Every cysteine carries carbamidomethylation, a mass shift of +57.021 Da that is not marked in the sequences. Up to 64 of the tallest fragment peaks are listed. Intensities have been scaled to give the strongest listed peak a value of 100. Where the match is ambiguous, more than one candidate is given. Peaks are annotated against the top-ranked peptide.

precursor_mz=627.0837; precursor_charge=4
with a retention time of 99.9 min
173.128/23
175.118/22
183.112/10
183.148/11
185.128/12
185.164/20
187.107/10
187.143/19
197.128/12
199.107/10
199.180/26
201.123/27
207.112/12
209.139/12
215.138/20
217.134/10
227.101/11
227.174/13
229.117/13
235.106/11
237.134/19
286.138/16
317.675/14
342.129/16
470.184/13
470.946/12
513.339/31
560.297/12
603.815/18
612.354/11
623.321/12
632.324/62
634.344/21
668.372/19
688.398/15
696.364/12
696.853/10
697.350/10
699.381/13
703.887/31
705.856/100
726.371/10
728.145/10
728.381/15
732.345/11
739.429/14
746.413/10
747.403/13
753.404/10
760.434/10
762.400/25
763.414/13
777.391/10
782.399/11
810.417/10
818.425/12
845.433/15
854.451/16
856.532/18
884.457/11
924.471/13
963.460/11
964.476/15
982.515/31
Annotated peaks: 173.128 is internal TV-28 | 175.118 is y1 | 183.112 is internal TV-18 | 187.143 is internal IT-28 | 197.128 is internal IT-18 | 199.107 is internal PE-28 | 201.123 is internal TV | 215.138 is internal IT | 227.101 is internal PE | 229.117 is internal LD | 317.675 is y5^2 | 342.129 is internal PEN[Deamidated] | 470.184 is internal PEN[Deamidated]Q | 513.339 is b5 | 560.297 is y10^2 | 603.815 is y11^2 | 623.321 is y12-18^2 | 632.324 is y12^2 | 634.344 is y5 | 696.853 is y13-18^2 | 697.350 is y13-17^2 | 705.856 is y13^2 | 732.345 is y6-17 | 739.429 is b7 | 753.404 is y14-18^2 | 762.400 is y14^2 | 845.433 is y7-17 | 854.451 is b8 | 982.515 is b9
Peptide matches:
1) KITGLPEN[Deamidated]QIFGSGTVLDTARMR: 75%
2) KITGLPENQ[Deamidated]IFGSGTVLDTARMR: 10%

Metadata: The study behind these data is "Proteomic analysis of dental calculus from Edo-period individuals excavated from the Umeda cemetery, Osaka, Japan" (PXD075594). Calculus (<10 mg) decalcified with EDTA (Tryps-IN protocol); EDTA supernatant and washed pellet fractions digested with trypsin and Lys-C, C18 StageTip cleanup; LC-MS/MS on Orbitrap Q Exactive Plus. The sample: organism: Homo sapiens; material: dental calculus (archaeological). Protease: trypsin. The fragmentation method was HCD, and the measurements were made on Q Exactive Plus.